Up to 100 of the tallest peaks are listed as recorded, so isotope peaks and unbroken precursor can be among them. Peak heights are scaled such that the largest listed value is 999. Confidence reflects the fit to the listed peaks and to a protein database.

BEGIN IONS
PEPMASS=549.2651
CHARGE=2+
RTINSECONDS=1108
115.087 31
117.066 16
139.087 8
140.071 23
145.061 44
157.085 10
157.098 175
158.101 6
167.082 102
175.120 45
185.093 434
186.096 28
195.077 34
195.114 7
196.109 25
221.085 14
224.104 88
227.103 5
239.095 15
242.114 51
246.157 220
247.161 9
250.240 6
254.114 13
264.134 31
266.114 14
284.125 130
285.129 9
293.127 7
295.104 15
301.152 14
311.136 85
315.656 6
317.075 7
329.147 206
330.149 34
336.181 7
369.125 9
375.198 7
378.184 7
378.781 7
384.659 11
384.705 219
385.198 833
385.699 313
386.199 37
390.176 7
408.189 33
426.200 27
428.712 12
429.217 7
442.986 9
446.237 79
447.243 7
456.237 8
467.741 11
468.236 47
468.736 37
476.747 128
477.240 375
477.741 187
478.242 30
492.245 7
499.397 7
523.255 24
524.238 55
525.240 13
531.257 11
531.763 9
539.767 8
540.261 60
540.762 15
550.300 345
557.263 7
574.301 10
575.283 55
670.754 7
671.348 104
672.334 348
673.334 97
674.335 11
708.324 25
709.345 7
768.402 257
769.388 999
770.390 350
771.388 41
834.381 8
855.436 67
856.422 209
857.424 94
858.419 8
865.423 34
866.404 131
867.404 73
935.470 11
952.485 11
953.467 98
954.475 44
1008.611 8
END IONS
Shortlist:
1. GSPSPPQ(+0.98)AEAR (99%)
PTMs: deamidation on Q7; Theoretical neutral mass: 1096.5149 Da; Mass error: +0.7 ppm; Protein match: SH3KBP1-binding protein 1 (SHKBP1, Q8TBC3); Species: Homo sapiens; Stretches of unproven order: G1-S2
Explained peaks: 769.388 y7, 385.198 y7^2+, 185.093 internal SP, 477.240 y9^2+, 770.390 y7 iso1, 672.334 y6, 385.699 y7^2+ iso1, 246.157 y2, 856.422 y8, 329.147 b4, 477.741 y9^2+ iso1, 157.098 internal SP-CO, 167.082 internal SP-H2O, 953.467 y9, 673.334 y6 iso1, 857.424 y8 iso1, 224.104 b3-H2O, 311.136 b4-H2O, 446.237 y4, 540.261 prec-H2O^2+, 575.283 y5, 524.238 internal PPQ(+0.98)AE, 242.114 b3, 468.236 y9-H2O^2+, 175.120 y1, 954.475 y9 iso1, 145.061 b2, 771.388 y7 iso2, 386.199 y7^2+ iso2, 468.736 y9-H2O^2+ iso1, 330.149 b4 iso1, 408.189 b5-H2O, 478.242 y9^2+ iso2, 186.096 internal SP iso1, 426.200 b5, 523.255 b6, 117.066 a2, 540.762 prec-H2O^2+ iso1, 301.152 a4, 525.240 internal PPQ(+0.98)AE iso1, 428.712 y8^2+, 935.470 y9-H2O, 674.335 y6 iso2, 247.161 y2 iso1, 447.243 y4 iso1, 375.198 y3, 429.217 y8^2+ iso1, 195.114 internal PP, 158.101 internal SP-CO iso1, 227.103 internal PQ(+0.98)

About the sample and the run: The sample was obtained from Homo sapiens. The digestion used trypsin. Fragment ions were generated by HCD.